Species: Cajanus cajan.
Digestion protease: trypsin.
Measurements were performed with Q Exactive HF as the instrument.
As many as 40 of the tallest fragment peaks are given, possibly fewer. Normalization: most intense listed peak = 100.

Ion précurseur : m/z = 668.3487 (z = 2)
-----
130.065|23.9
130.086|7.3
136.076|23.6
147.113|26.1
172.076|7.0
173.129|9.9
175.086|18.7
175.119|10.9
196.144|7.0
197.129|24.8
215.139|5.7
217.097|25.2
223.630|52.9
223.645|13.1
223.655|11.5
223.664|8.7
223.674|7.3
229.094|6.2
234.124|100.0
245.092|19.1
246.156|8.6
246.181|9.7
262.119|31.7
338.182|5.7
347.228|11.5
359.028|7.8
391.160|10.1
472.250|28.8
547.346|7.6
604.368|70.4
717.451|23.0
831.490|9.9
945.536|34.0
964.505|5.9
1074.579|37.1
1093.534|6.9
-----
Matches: {"NFENNIGSLTVK": 0.99}
Elemental formula: C58H94N16O20
Precursor error: -0.1 ppm
Bond coverage: 9 of 11
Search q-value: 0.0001
Order taken from the database: N1-F2, S8-L9
Explained peaks: 147.113 [y1], 246.181 [y2], 347.228 [y3], 547.346 [y5], 604.368 [y6], 717.451 [y7], 831.490 [y8], 945.536 [y9], 1074.579 [y10], 262.119 [b2], 391.160 [b3], 130.086 [y1-NH3], 245.092 [b2-NH3], 234.124 [a2], 197.129 [internal-LT-H2O], 215.139 [internal-LT], 229.094 [internal-NN]